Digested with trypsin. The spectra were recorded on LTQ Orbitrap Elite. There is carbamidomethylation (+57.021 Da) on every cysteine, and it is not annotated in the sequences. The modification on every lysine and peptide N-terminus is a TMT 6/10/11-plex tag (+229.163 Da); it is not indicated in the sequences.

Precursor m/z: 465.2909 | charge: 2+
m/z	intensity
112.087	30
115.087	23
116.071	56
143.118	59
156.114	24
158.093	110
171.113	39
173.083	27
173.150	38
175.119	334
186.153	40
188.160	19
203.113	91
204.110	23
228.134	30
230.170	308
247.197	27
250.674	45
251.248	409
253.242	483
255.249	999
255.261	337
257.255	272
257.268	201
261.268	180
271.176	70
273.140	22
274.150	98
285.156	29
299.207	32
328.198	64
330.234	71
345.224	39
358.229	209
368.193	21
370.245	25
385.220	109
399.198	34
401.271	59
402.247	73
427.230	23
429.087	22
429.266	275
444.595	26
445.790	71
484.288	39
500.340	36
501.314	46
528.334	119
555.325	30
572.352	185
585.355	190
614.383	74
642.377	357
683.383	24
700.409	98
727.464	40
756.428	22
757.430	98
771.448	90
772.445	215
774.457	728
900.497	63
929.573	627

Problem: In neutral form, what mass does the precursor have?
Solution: First m/z − 1.00728, then × 2: 928.567 Da.

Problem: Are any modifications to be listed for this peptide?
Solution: No modifications to list.

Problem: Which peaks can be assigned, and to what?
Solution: 175.12 [y1], 345.22 [y3], 402.25 [y4], 501.31 [y5], 572.35 [y6], 358.23 [b1], 429.27 [b2], 528.33 [b3], 585.36 [b4], 642.38 [b5], 158.09 [y1-17], 271.18 [y2-17], 328.20 [y3-17], 385.22 [y4-17], 484.29 [y5-17], 555.33 [y6-17], 330.23 [a1], 401.27 [a2], 500.34 [a3], 614.38 [a5], 929.57 [prec], 228.13 [internal-AVG], 285.16 [internal-AVGG], 112.09 [R-17 immonium], 230.17 [whole tag]

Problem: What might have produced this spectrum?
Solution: QAVGGIR
Chance of being right: 99%

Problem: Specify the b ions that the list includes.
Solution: b1, b2, b3, b4 and b5.

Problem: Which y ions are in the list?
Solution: y1, y3, y4, y5 and y6.